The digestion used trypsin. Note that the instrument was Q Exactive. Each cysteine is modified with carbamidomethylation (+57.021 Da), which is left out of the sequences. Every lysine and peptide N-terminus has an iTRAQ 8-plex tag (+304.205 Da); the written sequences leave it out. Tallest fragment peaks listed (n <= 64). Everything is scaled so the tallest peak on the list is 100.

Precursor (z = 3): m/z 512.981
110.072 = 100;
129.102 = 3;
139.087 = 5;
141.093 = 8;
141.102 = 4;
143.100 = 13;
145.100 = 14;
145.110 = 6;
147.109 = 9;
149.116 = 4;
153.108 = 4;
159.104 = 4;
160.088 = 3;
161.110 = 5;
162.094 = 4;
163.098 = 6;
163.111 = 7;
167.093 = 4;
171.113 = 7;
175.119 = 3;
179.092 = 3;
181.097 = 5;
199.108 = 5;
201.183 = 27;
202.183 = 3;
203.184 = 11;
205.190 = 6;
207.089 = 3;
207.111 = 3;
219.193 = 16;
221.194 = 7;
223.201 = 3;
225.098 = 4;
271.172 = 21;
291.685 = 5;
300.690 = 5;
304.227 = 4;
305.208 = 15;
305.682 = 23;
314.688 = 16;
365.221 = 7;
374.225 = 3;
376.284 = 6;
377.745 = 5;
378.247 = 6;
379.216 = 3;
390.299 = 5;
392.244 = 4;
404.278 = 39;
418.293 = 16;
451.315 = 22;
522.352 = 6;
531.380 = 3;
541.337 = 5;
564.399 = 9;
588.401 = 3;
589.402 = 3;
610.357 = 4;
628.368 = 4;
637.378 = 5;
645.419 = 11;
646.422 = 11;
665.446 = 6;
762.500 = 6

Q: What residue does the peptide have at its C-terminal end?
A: Lysine, written K.

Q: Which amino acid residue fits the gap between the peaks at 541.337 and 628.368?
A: Measured gap 87.031 versus residue mass 87.032: a match to serine (S).

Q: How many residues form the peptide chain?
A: It contains 8 residues.

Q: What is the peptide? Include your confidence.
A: VHSFPTLK (near certain)

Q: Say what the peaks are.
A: 110.072 (imm. H), 171.113 (internal-PT-28), 181.097 (internal-PT-18), 199.108 (internal-PT), 225.098 (internal-HS), 271.172 (b2^2), 305.208 (tag ion), 305.682 (b3-18^2), 314.688 (b3^2), 376.284 (a1), 379.216 (b4-18^2), 404.278 (b1), 451.315 (y1), 541.337 (b2), 564.399 (y2), 610.357 (b3-18), 628.368 (b3), 665.446 (y3), 762.500 (y4)

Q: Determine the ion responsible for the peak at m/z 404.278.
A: The signal at m/z 404.278 corresponds to b1, namely the first residue (V), charge 1+.